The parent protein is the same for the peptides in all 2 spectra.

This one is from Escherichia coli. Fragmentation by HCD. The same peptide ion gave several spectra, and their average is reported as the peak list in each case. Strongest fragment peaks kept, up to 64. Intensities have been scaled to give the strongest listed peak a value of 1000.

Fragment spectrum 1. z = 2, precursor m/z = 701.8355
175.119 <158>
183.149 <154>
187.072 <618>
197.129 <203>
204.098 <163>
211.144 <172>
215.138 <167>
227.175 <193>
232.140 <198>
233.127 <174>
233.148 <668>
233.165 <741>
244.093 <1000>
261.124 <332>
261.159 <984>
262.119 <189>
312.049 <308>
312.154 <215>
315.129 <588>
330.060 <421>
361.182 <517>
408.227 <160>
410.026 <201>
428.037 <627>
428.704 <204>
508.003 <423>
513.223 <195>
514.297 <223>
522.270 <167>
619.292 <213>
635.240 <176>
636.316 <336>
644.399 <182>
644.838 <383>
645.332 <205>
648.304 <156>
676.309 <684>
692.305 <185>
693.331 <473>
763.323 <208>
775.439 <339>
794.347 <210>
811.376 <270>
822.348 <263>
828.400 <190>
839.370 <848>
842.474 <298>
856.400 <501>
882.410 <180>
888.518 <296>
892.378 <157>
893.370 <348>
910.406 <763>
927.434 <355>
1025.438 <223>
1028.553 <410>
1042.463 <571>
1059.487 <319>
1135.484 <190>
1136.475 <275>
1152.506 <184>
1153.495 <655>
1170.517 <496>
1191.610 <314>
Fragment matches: y2 +IT 233.148, b2 +FL 261.159, b3 +F 408.227, b4 +N 522.270, b5 +N 636.316, b6 +G 693.331, b7 +Y 856.400, b8 +A 927.434, b9 +D 1042.463, b10 +Q 1170.517, y2-H2O 215.138, b5-NH3 619.292, b6-NH3 676.309, b7-NH3 839.370, b8-NH3 910.406, b9-NH3 1025.438, b10-H2O 1152.506, b10-NH3 1153.495, a2 233.165, a7 828.400, internal AD 187.072, internal DQ 244.093, internal FN 262.119, internal ADQ 315.129
Candidate: FLFNNGYADQIT 99%

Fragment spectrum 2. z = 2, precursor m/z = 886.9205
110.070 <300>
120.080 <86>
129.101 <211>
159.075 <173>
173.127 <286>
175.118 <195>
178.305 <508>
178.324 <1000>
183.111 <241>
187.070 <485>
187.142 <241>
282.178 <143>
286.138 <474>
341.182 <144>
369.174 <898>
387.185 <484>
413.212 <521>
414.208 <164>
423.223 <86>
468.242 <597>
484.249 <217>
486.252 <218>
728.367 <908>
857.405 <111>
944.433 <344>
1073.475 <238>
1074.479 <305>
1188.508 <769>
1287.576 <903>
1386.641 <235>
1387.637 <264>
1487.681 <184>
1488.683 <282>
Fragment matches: y3 +HEK 413.212, y4 +A 484.249, y6 +PF 728.367, y7 +E 857.405, y8 +S 944.433, y9 +E 1073.475, y10 +D 1188.508, y11 +V 1287.576, y12 +V 1386.641, y13 +T 1487.681, b2 +GE 187.070, b3 +V 286.138, b4 +T 387.185, b5 +V 486.252, y1-H2O 129.101, b4-H2O 369.174, b5-H2O 468.242, a2 159.075, H immonium 110.070, F immonium 120.080, y9 isotope 1074.479, y12 isotope 1387.637, y13 isotope 1488.683
Candidate: GEVTVVDESEPFAHEK 99%

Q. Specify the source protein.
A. Bifunctional aldehyde-alcohol dehydrogenase AdhE (adhE, P0A9Q7).

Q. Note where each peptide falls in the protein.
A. GEVTVVDESEPFAHEK (321-336), FLFNNGYADQIT (489-500).

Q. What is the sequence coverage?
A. 3%, that is 28 of 891 residues.